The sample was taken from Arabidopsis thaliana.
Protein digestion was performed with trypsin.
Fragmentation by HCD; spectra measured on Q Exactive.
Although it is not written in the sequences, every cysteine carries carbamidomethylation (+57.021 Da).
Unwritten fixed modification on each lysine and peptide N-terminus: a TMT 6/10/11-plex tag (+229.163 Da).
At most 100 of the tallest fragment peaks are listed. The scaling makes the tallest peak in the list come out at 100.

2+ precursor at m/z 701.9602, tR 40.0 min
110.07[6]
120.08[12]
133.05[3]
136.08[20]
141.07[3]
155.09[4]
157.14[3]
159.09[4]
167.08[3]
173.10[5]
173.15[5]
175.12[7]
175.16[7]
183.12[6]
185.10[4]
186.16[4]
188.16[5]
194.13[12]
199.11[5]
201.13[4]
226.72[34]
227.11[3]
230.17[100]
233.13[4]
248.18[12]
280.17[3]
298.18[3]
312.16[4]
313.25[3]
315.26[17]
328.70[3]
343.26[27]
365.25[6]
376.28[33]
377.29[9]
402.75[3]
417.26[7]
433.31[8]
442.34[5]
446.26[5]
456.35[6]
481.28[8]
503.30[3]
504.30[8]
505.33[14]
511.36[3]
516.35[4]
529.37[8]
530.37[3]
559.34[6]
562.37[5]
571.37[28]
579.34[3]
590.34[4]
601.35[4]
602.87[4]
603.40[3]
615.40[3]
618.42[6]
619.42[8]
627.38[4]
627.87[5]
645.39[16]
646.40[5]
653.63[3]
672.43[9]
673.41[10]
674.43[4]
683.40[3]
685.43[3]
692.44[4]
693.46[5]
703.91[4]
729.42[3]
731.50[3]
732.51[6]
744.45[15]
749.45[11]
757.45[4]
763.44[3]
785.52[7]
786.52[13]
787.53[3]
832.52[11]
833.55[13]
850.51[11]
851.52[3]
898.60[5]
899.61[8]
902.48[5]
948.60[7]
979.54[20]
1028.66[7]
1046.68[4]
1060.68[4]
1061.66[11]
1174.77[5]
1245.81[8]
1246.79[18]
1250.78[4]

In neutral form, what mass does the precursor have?
In daltons, 1401.906, from (m/z − 1.00728) × 2.

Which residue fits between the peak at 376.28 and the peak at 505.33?
The gap comes to 129.05. The residue that fits is glutamate (E), residue mass 129.04.

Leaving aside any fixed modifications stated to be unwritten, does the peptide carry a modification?
No modifications to list.

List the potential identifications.
LLDTLIEK [almost certain, 99%]

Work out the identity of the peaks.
{"whole tag": 230.17, "a1": 315.26, "b1": 343.26, "y1": 376.28, "y1 M+1": 377.29, "b2": 456.35, "y2": 505.33, "b3": 571.37, "y3": 618.42, "b4": 672.43, "parent-NH3(2+)": 693.46, "y4": 731.50, "b5": 785.52, "b6": 898.60, "y7": 1060.68}

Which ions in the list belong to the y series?
y1, y2, y3, y4 and y7.

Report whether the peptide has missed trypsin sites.
None were missed.

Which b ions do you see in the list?
b1, b2, b3, b4, b5 and b6.

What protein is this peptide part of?
Large ribosomal subunit protein mL102 (rPPR5) (At2g37230, Q9ZUU3), residues 453 to 460; it is shared, with other genes numbering 2.